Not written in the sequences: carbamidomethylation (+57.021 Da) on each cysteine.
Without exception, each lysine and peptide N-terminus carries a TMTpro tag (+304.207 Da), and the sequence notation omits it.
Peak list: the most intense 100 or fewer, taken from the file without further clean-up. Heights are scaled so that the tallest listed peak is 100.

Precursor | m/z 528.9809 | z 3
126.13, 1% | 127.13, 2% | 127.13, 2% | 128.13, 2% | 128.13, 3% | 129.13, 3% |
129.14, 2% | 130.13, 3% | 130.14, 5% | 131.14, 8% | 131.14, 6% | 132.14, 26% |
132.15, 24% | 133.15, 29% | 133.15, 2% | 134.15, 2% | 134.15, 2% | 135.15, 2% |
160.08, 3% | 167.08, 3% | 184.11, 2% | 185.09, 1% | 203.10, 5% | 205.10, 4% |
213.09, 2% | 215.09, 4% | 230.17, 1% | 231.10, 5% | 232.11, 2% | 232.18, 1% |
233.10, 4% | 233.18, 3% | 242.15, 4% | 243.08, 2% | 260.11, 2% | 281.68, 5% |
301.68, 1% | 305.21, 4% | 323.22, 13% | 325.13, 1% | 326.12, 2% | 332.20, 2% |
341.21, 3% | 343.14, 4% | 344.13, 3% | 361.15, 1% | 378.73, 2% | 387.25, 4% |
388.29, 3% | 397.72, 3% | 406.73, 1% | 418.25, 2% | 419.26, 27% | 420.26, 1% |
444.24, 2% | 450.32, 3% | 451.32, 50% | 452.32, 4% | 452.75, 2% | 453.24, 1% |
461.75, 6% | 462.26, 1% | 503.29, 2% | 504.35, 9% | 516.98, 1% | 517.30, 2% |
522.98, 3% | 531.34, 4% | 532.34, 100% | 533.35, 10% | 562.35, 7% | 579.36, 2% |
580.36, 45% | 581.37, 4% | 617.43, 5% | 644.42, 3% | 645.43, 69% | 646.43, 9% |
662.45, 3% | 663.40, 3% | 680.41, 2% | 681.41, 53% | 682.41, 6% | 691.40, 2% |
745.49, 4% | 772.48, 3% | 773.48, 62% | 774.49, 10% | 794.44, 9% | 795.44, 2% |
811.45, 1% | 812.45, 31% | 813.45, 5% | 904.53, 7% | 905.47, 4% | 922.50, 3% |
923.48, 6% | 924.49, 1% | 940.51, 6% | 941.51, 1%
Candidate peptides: {"NLLQMTEK": "99%"}
PTMs: only the fixed ones | Monoisotopic mass: 1583.9202 Da | Intensity explained: 90% | Bonds covered: 7 of 7 | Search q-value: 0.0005 | Protein match: Neurofibromin (Nf1, Q04690) | Measured neutral mass: 1583.921 Da | Residues the ladder does not order: none
Marked peaks: y1 (451.32); y2 (580.36); y3 (681.41); y3++ (341.21); y4 (812.45); y4++ (406.73); y5 (940.51); b1 (419.26); b2 (532.34); b3 (645.43); b4 (773.48); b5 (904.53); y2-H2O (562.35); y2-H2O++ (281.68); y3-H2O (663.40); y3-H2O++ (332.20); y4-H2O (794.44); y4-H2O++ (397.72); y5-H2O (922.50); y5-NH3 (923.48); y5-H2O++ (461.75); a2 (504.35); a3 (617.43); a4 (745.49); prec-H2O+++ (522.98); internal TE-CO (203.10); internal MT-CO (205.10); internal TE-H2O (213.09); internal MT-H2O (215.09); internal TE (231.10); internal QM-CO (232.11); internal MT (233.10); internal LQ (242.15); internal QM (260.11); internal QMT-H2O (343.14); internal QMT (361.15); whole tag (305.21); reporter ion (126.13); reporter ion (127.13); reporter ion (127.13); reporter ion (128.13); reporter ion (128.13); reporter ion (129.13); reporter ion (129.14); reporter ion (130.13); reporter ion (130.14); reporter ion (131.14); reporter ion (131.14); reporter ion (132.14); reporter ion (132.15); reporter ion (133.15); reporter ion (133.15); reporter ion (134.15); reporter ion (134.15); reporter ion (135.15); b1 isotope (420.26); y1 isotope (452.32); y5-H2O++ isotope (462.26); b2 isotope (533.35); y2 isotope (581.37); b3 isotope (646.43); y3 isotope (682.41); b4 isotope (774.49); y4-H2O isotope (795.44); y4 isotope (813.45); y5-NH3 isotope (924.49); y5 isotope (941.51)

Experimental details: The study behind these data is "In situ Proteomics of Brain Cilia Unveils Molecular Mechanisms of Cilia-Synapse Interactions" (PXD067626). The sample derives from Mus musculus. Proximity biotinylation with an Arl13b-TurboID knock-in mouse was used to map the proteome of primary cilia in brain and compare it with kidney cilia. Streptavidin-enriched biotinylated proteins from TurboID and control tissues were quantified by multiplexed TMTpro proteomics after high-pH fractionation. Proteins were cut into peptides with trypsin. Precursors were fragmented using HCD.